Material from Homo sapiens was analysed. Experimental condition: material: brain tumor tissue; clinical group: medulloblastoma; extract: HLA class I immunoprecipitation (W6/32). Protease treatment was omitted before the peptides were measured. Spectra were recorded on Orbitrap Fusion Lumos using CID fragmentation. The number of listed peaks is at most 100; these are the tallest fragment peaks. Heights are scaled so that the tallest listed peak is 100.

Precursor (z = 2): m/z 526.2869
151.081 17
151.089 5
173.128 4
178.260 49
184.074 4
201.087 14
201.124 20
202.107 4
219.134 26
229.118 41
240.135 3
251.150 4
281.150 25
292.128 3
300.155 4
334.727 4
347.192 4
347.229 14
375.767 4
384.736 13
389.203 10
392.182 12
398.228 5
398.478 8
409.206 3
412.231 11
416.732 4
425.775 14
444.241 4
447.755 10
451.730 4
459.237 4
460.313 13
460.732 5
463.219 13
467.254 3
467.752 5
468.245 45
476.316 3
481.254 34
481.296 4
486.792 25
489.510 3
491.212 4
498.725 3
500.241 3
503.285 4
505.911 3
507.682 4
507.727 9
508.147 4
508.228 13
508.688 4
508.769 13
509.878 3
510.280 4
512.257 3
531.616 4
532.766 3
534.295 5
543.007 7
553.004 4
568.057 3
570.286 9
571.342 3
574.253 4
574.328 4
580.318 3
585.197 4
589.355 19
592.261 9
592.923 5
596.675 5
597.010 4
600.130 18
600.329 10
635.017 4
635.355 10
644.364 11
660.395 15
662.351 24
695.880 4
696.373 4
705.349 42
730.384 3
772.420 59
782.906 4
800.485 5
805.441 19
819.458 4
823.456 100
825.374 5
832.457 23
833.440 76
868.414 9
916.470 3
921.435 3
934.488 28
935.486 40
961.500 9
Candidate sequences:
- VEYAELKTV - very strong, 99%
Elemental formula: C48H78N10O16; Monoisotopic mass: 1050.5597 Da; Mass error: -0.5 ppm; Matched intensity: 45%; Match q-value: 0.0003; Species: Homo sapiens; Neutral mass: 1050.559 Da; Residues whose order the peaks leave open: V1-E2
Fragment ions:
internal AE 201.087
a(2) 201.124
y(2) 219.134
b(2) 229.118
y(3) 347.229
b(3) 392.182
y(7) 2+ 412.231
b(8)-NH3 2+ 459.237
y(4) 460.313
b(4) 463.219
b(8) 2+ 467.752
y(8)-NH3 2+ 468.245
y(5)-H2O 571.342
b(5)-H2O 574.253
y(5) 589.355
b(5) 592.261
y(6) 660.395
b(6) 705.349
y(7)-H2O 805.441
y(7) 823.456
b(7) 833.440
b(8)-H2O 916.470
b(8) 934.488
Looks chimeric with: KEYLQGLEA [z=2] - y(4) 389.203, b(4) 534.295, b(5) 662.351, b(7) 832.457, b(8) 961.500